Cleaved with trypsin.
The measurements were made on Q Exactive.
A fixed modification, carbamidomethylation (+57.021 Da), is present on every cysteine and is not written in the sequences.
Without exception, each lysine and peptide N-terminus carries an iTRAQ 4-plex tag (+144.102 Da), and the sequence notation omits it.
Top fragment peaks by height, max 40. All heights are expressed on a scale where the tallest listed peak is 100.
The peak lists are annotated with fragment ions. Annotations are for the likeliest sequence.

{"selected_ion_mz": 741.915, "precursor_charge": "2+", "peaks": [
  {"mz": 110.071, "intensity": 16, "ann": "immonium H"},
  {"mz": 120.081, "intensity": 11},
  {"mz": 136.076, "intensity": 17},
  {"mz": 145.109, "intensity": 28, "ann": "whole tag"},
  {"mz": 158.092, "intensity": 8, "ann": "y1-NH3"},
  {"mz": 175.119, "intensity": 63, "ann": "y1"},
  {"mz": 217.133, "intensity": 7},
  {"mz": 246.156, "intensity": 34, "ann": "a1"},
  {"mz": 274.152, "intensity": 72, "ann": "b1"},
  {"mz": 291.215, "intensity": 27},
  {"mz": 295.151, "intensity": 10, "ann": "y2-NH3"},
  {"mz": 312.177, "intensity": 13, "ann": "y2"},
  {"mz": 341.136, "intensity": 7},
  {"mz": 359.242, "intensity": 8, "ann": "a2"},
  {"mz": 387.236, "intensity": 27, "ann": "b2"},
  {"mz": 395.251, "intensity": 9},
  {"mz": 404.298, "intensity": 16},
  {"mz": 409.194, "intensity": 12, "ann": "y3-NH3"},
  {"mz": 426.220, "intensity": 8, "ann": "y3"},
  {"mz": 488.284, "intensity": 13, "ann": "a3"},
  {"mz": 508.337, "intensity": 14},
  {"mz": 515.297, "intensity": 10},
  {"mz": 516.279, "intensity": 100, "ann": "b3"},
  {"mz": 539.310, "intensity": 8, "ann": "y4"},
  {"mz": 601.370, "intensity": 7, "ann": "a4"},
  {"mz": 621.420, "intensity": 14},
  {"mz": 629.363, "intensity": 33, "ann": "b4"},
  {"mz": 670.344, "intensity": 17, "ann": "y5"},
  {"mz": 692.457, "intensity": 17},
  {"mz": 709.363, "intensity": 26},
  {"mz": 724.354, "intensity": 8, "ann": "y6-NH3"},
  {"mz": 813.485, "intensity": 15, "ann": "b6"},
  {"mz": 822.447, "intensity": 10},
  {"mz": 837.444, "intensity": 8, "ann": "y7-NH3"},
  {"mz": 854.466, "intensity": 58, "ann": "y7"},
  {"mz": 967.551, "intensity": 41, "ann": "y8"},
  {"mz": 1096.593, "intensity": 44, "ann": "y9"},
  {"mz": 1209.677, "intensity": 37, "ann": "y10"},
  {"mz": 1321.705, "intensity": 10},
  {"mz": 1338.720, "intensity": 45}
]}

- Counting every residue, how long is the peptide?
  11 amino acid residues.

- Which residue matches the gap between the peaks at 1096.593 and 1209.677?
  The two peaks differ by 113.084; this matches leucine or isoleucine (L/I), residue mass 113.084.

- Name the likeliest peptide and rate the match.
  - EIEILAMLNHR (99%)

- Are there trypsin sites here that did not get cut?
  Zero missed sites.

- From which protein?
  Testis-specific serine/threonine-protein kinase 1 (Tssk1b, Q61241), residues 60 to 70.